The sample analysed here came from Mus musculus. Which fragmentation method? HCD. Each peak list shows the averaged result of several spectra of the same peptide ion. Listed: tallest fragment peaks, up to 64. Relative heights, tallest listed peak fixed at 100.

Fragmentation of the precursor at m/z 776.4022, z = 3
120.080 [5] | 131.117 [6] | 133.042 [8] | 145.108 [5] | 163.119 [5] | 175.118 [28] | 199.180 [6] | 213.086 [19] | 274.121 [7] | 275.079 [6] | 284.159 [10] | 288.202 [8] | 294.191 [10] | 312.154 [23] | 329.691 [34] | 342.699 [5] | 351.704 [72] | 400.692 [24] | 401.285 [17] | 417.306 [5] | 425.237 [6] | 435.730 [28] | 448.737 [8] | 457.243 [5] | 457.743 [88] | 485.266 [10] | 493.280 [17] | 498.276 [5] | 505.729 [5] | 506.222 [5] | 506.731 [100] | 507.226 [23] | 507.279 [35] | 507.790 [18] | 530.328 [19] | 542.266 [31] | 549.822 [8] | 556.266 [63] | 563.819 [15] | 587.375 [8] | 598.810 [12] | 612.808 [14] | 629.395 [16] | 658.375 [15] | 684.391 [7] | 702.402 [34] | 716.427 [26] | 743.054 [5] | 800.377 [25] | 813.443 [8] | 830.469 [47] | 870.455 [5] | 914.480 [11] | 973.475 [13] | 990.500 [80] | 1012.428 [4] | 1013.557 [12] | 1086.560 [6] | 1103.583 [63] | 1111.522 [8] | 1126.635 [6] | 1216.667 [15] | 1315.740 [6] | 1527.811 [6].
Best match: [iTRAQ4plex]-K[iTRAQ4plex]TS[Phospho]DPDVILC[Carbamidomethyl]NSVELIR (confidence 70%); else [iTRAQ4plex]-K[iTRAQ4plex]T[Phospho]SDPDVILC[Carbamidomethyl]NSVELIR (confidence 25%)
The fragments leave the site open.
From protein: Probable RNA polymerase II nuclear localization protein SLC7A6OS (Slc7a6os, Q7TPE5)
Position in protein: 154-170
Taxon: Mus musculus
What each peak is under the best match: 175.118 (y1 +R); 288.202 (y2 +I); 401.285 (y3 +L); 530.328 (y4 +E); 629.395 (y5 +V); 716.427 (y6 +S); 830.469 (y7 +N); 990.500 (y8 +C[Carbamidomethyl]); 1103.583 (y9 +L); 1216.667 (y10 +I); 1315.740 (y11 +V); 658.375 (y11²⁺); 1527.811 (y13 +PD); 417.306 (b1 +[iTRAQ4plex]-K[iTRAQ4plex]); 800.377 (b4 +TS[Phospho]D); 400.692 (b4²⁺); 506.731 (b6²⁺ +PD); 1111.522 (b7 +V); 556.266 (b7²⁺); 612.808 (b8²⁺ +I); 813.443 (y7-NH3); 973.475 (y8-NH3); 1086.560 (y9-NH3); 587.375 (b3-H3PO4); 294.191 (b3-H3PO4²⁺); 702.402 (b4-H3PO4); 351.704 (b4-H3PO4²⁺); 914.480 (b6-H3PO4); 457.743 (b6-H3PO4²⁺); 507.279 (b7-H3PO4²⁺); 1126.635 (b8-H3PO4); 563.819 (b8-H3PO4²⁺); 213.086 (internal DP); 274.121 (internal LC[Carbamidomethyl]); 275.079 (internal C[Carbamidomethyl]N); 312.154 (internal PDV); 425.237 (internal PDVI); 133.042 (immonium C(cam)); 145.108 (intact tag); 507.226 (b6²⁺+i); 507.790 (b7-H3PO4²⁺+i)